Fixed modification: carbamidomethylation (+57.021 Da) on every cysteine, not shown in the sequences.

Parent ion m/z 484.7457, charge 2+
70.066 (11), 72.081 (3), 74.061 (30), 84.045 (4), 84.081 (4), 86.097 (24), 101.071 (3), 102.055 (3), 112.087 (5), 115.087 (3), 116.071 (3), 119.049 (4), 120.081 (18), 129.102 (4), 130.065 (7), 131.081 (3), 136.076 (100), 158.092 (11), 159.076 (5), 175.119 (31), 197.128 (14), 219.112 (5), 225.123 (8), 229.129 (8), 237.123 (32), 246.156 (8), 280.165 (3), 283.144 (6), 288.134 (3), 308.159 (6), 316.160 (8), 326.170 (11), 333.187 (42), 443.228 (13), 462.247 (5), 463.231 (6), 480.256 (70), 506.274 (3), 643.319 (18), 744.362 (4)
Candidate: (-17.03)-QLTYFSAR
Certainty: 99%
PTMs: cyclisation to pyroglutamate on the N-terminus; Formula: C45H65N11O13; Intensity explained: 80%; Bonds covered: 6 of 7; Neutral mass: 967.477 Da; Order taken from the database: Q1-L2
Fragment assignments: 175.119 y_1, 246.156 y_2, 333.187 y_3, 480.256 y_4, 643.319 y_5, 744.362 y_6, 225.123 b_2, 326.170 b_3, 158.092 y_1-NH3, 229.129 y_2-NH3, 316.160 y_3-NH3, 462.247 y_4-H2O, 463.231 y_4-NH3, 308.159 b_3-H2O, 84.045 a_1, 197.128 a_2, 131.081 int SA-CO, 159.076 int SA, 74.061 imm(T), 86.097 imm(L/I), 101.071 imm(Q), 112.087 imm(R-NH3), 120.081 imm(F), 136.076 imm(Y)

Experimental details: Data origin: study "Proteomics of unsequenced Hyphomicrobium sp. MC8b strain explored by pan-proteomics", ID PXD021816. In terms of species, the sample is from Hyphomicrobium sp. MC8b. Conditions of this sample: strain: MC8b; material: cells; medium: mineral minimal medium; time: exponential phase; genome: PRJEB40967. Cleaved with trypsin. Acquisition instrument: Q Exactive HF.